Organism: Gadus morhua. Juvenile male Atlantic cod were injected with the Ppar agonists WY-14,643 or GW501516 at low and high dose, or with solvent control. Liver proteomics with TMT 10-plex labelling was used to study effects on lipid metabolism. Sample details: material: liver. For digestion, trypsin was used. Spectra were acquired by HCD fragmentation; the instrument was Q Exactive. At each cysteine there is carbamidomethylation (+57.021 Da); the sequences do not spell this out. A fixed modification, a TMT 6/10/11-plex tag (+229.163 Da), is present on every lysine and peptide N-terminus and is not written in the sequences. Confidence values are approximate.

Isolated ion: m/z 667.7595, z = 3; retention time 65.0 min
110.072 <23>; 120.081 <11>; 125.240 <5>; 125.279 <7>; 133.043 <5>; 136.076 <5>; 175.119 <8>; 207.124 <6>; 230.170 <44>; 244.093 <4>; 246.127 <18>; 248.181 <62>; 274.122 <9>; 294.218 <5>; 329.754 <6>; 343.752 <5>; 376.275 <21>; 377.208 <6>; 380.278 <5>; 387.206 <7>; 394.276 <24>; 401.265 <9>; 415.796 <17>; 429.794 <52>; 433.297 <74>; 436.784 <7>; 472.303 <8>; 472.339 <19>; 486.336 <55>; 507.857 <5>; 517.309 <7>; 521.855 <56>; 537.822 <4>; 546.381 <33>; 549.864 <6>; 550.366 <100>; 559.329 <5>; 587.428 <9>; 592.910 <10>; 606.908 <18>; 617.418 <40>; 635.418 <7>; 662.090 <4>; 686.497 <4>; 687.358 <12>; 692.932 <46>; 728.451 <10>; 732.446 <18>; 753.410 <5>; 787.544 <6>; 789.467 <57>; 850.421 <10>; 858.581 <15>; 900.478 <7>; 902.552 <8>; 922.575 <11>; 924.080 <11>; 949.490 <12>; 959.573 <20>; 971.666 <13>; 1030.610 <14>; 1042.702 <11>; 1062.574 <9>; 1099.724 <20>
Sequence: KVTALAGIGDALGK, 0.99
Elemental formula: C82[13C]12H164N19[15N]3O24
Monoisotopic mass: 2000.2602 Da
Precursor mass error: -1.8 ppm
Cleavages seen: 13 of 13
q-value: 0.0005
Precursor neutral mass: 2000.257 Da
Residues the ladder does not order: none
Fragment annotation: 230.170 = cleaved tag, 244.093 = int. GDA, 294.218 = b1++, 343.752 = b2++, 376.275 = y1, 394.276 = b3++, 429.794 = b4++, 433.297 = y2, 486.336 = b5++, 521.855 = b6++, 546.381 = y3, 550.366 = b7++, 587.428 = b1, 606.908 = b8++, 617.418 = y4, 635.418 = b9++, 662.090 = parent-NH3+++, 686.497 = b2, 692.932 = b10++, 728.451 = b11++, 732.446 = y5, 787.544 = b3, 789.467 = y6, 858.581 = b4, 902.552 = y7, 959.573 = y8, 971.666 = b5, 1030.610 = y9, 1042.702 = b6, 1099.724 = b7